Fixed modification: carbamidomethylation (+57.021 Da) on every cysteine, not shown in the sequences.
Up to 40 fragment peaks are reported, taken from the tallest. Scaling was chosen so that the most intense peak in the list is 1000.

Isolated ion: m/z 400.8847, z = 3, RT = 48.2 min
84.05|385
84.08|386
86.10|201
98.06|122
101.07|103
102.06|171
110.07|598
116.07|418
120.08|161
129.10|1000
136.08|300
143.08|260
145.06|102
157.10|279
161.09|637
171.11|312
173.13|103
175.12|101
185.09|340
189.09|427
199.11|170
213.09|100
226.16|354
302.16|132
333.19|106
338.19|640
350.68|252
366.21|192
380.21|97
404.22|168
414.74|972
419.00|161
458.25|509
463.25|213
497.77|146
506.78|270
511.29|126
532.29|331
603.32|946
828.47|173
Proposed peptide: TSPSPKAGAATGR [0.99]
PTMs: none
Molecular formula: C49H85N17O18
Theoretical neutral mass: 1199.6258 Da
Matched intensity: 58%
Taxon: Homo sapiens
Identified fragments: imm. K-NH3 = 84.08; AA internal = 143.08; SP-CO internal = 157.10; a2+ = 161.09; y1+ = 175.12; SP internal = 185.09; b2+ = 189.09; PK internal = 226.16; y3+ = 333.19; y11+++ = 338.19; y8++ = 366.21; y4+ = 404.22; y9++ = 414.74; y10++ = 458.25; y11-H2O++ = 497.77; y11++ = 506.78; y6+ = 532.29; y7+ = 603.32; y9+ = 828.47

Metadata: The sample was obtained from Homo sapiens. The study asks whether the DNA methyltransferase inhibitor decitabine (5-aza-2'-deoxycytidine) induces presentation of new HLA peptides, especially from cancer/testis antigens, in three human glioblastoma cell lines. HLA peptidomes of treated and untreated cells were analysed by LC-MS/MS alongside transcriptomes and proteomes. Experimental condition: material: glioblastoma cell line cells. Fragmentation = HCD.